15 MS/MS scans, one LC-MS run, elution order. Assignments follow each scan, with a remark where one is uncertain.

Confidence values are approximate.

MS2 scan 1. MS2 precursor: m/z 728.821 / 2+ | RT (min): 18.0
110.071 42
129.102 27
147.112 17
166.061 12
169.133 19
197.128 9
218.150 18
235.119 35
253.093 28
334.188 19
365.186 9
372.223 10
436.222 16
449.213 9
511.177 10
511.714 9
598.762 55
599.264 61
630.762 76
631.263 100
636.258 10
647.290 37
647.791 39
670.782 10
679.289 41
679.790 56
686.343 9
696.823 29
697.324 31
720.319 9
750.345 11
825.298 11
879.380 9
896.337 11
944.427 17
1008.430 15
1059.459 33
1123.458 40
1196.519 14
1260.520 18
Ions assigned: 110.071: imm(H) | 129.102: y1-H2O | 147.112: y1 | 169.133: a2 | 197.128: b2 | 218.150: y2 | 334.188: b3 | 365.186: y3 | 372.223: y4-CH4SO | 436.222: y4 | 449.213: b4 | 511.177: internal-HDEE | 598.762: y11-CH4SO^2 | 599.264: y11-CH4SO^2 iso1 | 630.762: y11^2 | 631.263: y11^2 iso1 | 647.290: y12-CH4SO^2 | 647.791: y12-CH4SO^2 iso1 | 679.289: y12^2 | 679.790: y12^2 iso1 | 686.343: y7-CH4SO | 696.823: precursor-CH4SO^2 | 697.324: precursor-CH4SO^2 iso1 | 750.345: y7 | 879.380: y8 | 944.427: y9-CH4SO | 1008.430: y9 | 1059.459: y10-CH4SO | 1123.458: y10 | 1196.519: y11-CH4SO | 1260.520: y11
Match: VPHDEEGQEAM(ox)AK, 99%

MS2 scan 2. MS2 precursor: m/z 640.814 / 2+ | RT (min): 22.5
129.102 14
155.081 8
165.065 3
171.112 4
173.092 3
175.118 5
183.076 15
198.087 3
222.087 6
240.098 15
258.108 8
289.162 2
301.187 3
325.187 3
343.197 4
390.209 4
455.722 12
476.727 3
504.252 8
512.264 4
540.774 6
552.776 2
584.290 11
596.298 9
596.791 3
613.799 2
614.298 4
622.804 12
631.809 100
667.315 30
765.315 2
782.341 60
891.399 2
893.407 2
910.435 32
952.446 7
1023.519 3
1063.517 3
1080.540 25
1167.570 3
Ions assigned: 171.112: internal-GL | 173.092: a2 | 175.118: y1 | 183.076: b2-H2O | 240.098: b3-H2O | 258.108: b3 | 289.162: y2 | 390.209: y3 | 455.722: y7^2 | 504.252: y4 | 512.264: y8^2 | 540.774: y9^2 | 584.290: y10^2 | 596.298: b6-H2O | 631.809: precursor-H2O^2 | 667.315: y5 | 765.315: y6-NH3 | 782.341: y6 | 893.407: y7-NH3 | 910.435: y7 | 1023.519: y8 | 1063.517: y9-NH3 | 1080.540: y9 | 1167.570: y10
Match: (ac)-ASGLKDYNTNR, 90%

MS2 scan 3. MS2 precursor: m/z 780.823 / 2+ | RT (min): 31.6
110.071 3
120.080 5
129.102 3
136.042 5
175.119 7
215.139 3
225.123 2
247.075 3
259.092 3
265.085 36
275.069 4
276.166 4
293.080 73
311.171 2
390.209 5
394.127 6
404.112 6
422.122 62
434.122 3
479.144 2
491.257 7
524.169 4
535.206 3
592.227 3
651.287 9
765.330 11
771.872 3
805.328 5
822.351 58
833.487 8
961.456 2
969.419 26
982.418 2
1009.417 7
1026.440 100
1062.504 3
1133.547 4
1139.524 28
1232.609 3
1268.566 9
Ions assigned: 120.080: imm(F) | 136.042: a1 | 175.119: y1 | 259.092: internal-EE | 265.085: a2 | 275.069: b2-H2O | 276.166: y2 | 293.080: b2 | 390.209: y3 | 394.127: a3 | 404.112: b3-H2O | 422.122: b3 | 491.257: y4 | 535.206: b4 | 592.227: b5 | 651.287: y5 | 765.330: y6 | 805.328: y7-NH3 | 822.351: y7 | 969.419: y8 | 1009.417: y9-NH3 | 1026.440: y9 | 1139.524: y10 | 1268.566: y11
Match: M(diox)EELGFGNC(cam)TNTR, 85%

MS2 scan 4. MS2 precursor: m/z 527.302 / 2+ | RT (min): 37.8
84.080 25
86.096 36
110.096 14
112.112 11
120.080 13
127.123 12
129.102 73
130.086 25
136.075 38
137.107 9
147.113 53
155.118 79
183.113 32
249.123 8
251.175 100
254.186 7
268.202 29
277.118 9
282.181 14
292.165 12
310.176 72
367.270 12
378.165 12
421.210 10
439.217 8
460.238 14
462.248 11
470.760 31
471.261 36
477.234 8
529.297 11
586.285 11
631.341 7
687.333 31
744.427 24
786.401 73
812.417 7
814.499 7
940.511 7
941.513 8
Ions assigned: no assignments
Match: none found

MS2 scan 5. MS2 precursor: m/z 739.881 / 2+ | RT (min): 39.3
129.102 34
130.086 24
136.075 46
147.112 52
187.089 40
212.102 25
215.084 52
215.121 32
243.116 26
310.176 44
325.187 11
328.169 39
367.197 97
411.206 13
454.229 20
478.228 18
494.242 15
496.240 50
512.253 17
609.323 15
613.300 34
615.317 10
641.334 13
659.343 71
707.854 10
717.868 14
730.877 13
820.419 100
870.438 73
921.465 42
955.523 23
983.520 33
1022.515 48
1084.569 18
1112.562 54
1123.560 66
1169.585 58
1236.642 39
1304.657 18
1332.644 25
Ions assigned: no assignments
Match: none found

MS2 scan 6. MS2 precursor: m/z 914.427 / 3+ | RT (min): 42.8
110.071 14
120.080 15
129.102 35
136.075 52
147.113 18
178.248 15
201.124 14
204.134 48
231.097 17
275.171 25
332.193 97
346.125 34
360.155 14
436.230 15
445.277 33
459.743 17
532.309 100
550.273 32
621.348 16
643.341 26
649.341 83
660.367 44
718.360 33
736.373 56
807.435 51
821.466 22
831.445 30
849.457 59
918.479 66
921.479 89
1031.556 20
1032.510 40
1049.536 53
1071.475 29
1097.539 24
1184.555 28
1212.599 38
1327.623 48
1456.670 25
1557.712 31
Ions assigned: 110.071: imm(H) | 120.080: imm(F) | 129.102: y1-H2O | 136.075: imm(Y) | 147.113: y1 | 201.124: internal-SL | 204.134: y2 | 231.097: internal-TE | 275.171: y3 | 332.193: y4 | 346.125: internal-TED | 436.230: b4 | 445.277: y5 | 532.309: y6 | 550.273: b5 | 621.348: a6 | 643.341: y7-NH3 | 649.341: b6 | 660.367: y7 | 718.360: b7-H2O | 736.373: b7 | 807.435: y8 | 821.466: a8 | 831.445: b8-H2O | 849.457: b8 | 921.479: y9 | 1032.510: y10-NH3 | 1049.536: y10 | 1071.475: b9 | 1184.555: b10 | 1212.599: y11 | 1327.623: y12 | 1456.670: y13 | 1557.712: y14
Match: LGQHNVSLC(cys)ITEDYQNFQSLGAGK, 90%

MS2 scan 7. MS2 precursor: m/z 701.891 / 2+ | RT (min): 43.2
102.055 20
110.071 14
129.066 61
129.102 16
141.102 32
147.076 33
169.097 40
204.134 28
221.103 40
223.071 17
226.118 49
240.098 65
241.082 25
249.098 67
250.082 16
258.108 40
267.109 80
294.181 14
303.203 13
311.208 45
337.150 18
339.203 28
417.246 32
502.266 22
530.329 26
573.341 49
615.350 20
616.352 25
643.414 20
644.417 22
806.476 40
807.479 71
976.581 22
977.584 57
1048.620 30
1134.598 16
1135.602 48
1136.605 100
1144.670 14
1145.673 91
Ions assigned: 102.055: a1 | 129.102: y1-H2O | 204.134: y2 | 226.118: internal-PAG | 240.098: b2-H2O | 241.082: b2-NH3 | 258.108: b2 | 303.203: y3 | 337.150: b3-H2O | 339.203: internal-PAGI | 417.246: y4 | 502.266: internal-PAGIY | 530.329: y5 | 615.350: internal-PAGIYI | 616.352: internal-PAGIYI iso1 | 643.414: y6 | 644.417: y6 iso1 | 806.476: y7 | 807.479: y7 iso1 | 976.581: y9 | 977.584: y9 iso1 | 1144.670: y11 | 1145.673: y11 iso1
Match: EQPAGIYIINVGK isolated at M+1, 99%

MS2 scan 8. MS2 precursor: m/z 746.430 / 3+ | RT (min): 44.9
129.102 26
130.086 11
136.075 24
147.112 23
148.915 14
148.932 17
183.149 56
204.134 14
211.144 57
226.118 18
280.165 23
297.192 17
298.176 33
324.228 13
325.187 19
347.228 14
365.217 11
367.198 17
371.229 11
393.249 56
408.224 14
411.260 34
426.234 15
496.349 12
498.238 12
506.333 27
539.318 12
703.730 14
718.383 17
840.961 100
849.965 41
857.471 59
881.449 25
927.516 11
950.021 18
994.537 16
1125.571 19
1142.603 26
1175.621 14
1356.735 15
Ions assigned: 129.102: y1-H2O | 130.086: y1-NH3 | 147.112: y1 | 183.149: a2 | 211.144: b2 | 226.118: internal-PAG | 280.165: internal-PIS-H2O | 298.176: internal-PIS | 324.228: b3 | 325.187: internal-PAGV | 347.228: y3 | 371.229: internal-GVTI | 393.249: b4-H2O | 411.260: b4 | 426.234: internal-PAGVT | 506.333: b5-H2O | 539.318: internal-PAGVTI | 857.471: y16^2 | 1175.621: y10
Match: LPISIPAGVTISQK(cam)DDVVTVK, 35%

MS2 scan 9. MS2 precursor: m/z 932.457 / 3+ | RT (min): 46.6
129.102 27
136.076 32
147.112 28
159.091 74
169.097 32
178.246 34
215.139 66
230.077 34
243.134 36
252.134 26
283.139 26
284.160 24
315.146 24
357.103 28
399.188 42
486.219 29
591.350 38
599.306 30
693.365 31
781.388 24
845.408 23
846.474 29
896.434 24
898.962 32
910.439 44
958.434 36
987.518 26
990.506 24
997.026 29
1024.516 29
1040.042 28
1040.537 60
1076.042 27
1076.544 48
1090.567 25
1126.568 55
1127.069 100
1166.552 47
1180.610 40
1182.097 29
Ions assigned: 129.102: y1-H2O | 136.076: imm(Y) | 147.112: y1 | 215.139: a2 | 243.134: b2 | 284.160: internal-VSP | 399.188: internal-PVSD | 599.306: internal-PVSDIS | 898.962: y16^2 | 997.026: y18^2 | 1024.516: y8 | 1040.537: y19^2 | 1180.610: y10
Match: IEDDGSVSPVSDISTLGVN(deam)PNYLM(ox)KK, 45%; or IEDDGSVSPVSDISTLGVNPN(deam)YLM(ox)KK, 40%

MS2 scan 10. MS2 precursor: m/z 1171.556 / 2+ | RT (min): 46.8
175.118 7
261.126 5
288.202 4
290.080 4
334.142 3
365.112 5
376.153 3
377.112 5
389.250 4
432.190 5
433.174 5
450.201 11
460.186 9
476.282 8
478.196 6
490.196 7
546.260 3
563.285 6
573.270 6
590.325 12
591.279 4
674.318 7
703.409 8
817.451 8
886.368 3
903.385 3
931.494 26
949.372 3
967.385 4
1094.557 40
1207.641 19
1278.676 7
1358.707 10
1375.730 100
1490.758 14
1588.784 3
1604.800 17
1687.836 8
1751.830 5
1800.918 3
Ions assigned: 175.118: y1 | 261.126: internal-LM(ox) | 288.202: y2 | 290.080: b3-H2O | 334.142: internal-M(diox)GL | 365.112: b4 | 377.112: internal-M(ox)ND | 389.250: y3 | 450.201: a5 | 460.186: b5-H2O | 476.282: y4 | 478.196: b5 | 490.196: internal-LM(ox)ND | 563.285: a6 | 573.270: b6-H2O | 590.325: y5 | 591.279: b6 | 674.318: b7-CH4SO | 703.409: y6 | 817.451: y7 | 903.385: b9-CH4SO | 931.494: y8 | 949.372: b9-H2O | 967.385: b9 | 1094.557: y9 | 1207.641: y10 | 1278.676: y11 | 1358.707: y12-NH3 | 1375.730: y12 | 1490.758: y13 | 1604.800: y14 | 1687.836: y15-CH4SO | 1751.830: y15 | 1800.918: y16-CH4SO
Match: GSM(diox)GLLM(ox)NDPALYNNLNSTLR, 85%

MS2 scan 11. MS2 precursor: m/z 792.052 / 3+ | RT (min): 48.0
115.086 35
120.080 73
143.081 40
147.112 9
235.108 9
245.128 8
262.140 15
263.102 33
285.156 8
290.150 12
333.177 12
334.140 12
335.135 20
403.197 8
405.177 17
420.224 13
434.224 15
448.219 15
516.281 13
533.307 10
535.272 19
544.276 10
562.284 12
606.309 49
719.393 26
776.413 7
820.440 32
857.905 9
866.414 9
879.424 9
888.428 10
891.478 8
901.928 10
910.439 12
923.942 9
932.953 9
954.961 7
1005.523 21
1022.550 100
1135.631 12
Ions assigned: 115.086: a2 | 120.080: imm(F) | 143.081: b2 | 147.112: y1 | 235.108: internal-FD-CO | 262.140: y2 | 263.102: internal-FD | 290.150: b3 | 333.177: y3 | 334.140: internal-AFD | 405.177: b4 | 434.224: y4 | 535.272: y5 | 606.309: y6 | 719.393: y7 | 820.440: y8 | 891.478: y9 | 1005.523: y10
Match: AAFDPATNTLTLENATIATTADK and an aluminium ion in place of three protons (+23.958 Da), position not fixed by the fragments, 90%

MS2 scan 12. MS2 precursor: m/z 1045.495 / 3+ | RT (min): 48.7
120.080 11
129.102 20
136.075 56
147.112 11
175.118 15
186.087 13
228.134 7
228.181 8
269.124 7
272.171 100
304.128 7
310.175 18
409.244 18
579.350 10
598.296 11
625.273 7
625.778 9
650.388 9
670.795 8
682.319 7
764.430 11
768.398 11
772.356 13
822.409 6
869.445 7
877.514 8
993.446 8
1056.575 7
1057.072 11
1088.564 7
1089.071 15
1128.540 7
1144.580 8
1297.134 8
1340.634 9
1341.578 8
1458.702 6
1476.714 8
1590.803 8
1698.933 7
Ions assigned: 120.080: imm(F) | 136.075: imm(Y) | 175.118: y1 | 186.087: b2 | 228.134: internal-NI | 269.124: b3-H2O | 272.171: y2 | 598.296: y5 | 625.273: b12-H2O^2 | 625.778: b12-H2O^2 iso1 | 768.398: y7 | 869.445: y8
Match: QGTEVTDIDGHNILMFGSNAYTGLPNDPR isolated at M+2, 60%

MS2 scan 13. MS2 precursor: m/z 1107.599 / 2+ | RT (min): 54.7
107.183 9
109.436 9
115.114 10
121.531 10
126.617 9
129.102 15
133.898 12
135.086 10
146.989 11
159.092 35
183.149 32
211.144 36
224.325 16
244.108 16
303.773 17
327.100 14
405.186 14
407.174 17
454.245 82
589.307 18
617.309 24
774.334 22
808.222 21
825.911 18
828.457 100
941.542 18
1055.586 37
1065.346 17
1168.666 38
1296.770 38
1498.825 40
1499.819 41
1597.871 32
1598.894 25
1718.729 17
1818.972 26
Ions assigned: 159.092: imm(W) | 183.149: a2 | 211.144: b2 | 244.108: internal-WG | 407.174: internal-WGY | 454.245: b4 | 617.309: b5 | 828.457: y7 | 941.542: y8 | 1055.586: y9 | 1168.666: y10 | 1296.770: y11 | 1498.825: y13 | 1499.819: y13 iso1
Match: (+26)-ALWGYVSDKLNIPVEQLSR, 85%

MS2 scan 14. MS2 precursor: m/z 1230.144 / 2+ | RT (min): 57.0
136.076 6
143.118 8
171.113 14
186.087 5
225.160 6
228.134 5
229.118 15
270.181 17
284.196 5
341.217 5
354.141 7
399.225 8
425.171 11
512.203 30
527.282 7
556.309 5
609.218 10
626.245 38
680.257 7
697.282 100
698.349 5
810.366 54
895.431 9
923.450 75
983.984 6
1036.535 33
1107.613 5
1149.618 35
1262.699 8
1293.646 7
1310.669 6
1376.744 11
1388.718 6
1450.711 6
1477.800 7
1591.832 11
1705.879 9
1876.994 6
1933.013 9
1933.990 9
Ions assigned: 143.118: a2 | 171.113: b2 | 186.087: internal-QG | 228.134: internal-LN | 229.118: internal-VE | 270.181: b3 | 341.217: internal-NLL | 399.225: b4 | 425.171: y3 | 512.203: y4 | 527.282: b5 | 609.218: y5-NH3 | 626.245: y5 | 680.257: y6-NH3 | 697.282: y6 | 810.366: y7 | 923.450: y8 | 1036.535: y9 | 1149.618: y10 | 1262.699: y11 | 1293.646: b13-NH3 | 1310.669: b13 | 1376.744: y12 | 1477.800: y13 | 1591.832: y14 | 1705.879: y15 | 1933.013: y18
Match: GIVEQGGLNNTNLLILIANSM(diox)DK, 90%

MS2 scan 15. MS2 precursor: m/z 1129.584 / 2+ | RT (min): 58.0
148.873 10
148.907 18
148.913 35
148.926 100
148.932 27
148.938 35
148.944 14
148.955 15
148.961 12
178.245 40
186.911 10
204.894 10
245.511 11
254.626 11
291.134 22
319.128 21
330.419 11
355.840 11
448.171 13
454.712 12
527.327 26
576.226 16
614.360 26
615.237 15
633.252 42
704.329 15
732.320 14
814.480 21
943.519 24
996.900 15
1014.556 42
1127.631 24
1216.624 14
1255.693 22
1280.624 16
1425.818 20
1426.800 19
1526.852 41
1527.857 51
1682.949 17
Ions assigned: 291.134: a2 | 319.128: b2 | 448.171: b3 | 527.327: y5 | 576.226: b4 | 614.360: y6 | 615.237: b5-H2O | 633.252: b5 | 732.320: b6 | 814.480: y8 | 943.519: y9 | 1014.556: y10 | 1127.631: y11 | 1255.693: y12 | 1425.818: y14 | 1526.852: y15 | 1527.857: y15 iso1 | 1682.949: y17
Match: (+26)-EYEQGVTGLQIAESISPALAR, 90%

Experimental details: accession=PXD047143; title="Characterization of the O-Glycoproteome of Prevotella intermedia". The sample under study is from Prevotella intermedia ATCC 25611 = DSM 20706. The protease here was trypsin. The peptides were measured on Orbitrap Fusion Lumos.